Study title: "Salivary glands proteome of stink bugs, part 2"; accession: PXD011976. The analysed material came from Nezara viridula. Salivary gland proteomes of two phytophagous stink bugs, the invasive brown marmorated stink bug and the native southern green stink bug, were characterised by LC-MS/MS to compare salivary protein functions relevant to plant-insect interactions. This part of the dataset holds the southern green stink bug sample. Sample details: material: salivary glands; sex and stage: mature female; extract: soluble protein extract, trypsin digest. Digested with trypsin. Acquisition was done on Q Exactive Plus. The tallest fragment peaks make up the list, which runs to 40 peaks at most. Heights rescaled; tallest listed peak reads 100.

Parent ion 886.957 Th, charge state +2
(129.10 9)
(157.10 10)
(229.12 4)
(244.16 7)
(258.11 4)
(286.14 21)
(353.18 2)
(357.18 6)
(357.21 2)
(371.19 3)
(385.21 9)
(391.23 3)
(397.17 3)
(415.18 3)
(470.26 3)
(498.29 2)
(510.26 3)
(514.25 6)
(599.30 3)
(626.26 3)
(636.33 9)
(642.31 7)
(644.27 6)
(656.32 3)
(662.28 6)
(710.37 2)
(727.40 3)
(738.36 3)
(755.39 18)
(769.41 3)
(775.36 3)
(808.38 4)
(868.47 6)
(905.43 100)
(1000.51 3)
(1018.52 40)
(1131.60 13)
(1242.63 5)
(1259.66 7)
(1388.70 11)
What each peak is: a2 (129.10), b2 (157.10), int. VE (229.12), y2 (244.16), int. EQ (258.11), b3 (286.14), int. EQI-H2O (353.18), int. VEQ (357.18), a4 (357.21), int. EQI (371.19), b4 (385.21), y3 (391.23), int. VEQI (470.26), b5 (514.25), y6 (636.33), b6 (642.31), a7 (727.40), b7-NH3 (738.36), b7 (755.39), y8 (808.38), b8 (868.47), y9 (905.43), y10-H2O (1000.51), y10 (1018.52), y11 (1131.60), y12-NH3 (1242.63), y12 (1259.66), y13 (1388.70)
Proposed sequence: GVEVEQIIPGDGSTFPK - 0.99
Explained intensity: 89% | Backbone bonds with an ion: 11 of 16 | Protein: peptidylprolyl isomerase (NEZAVI_LOCUS4602, A0A9P0E877) | Position in protein: 2-18 | Residues whose order the peaks leave open: G1-V2, G10-D11, G12-T14, P16-K17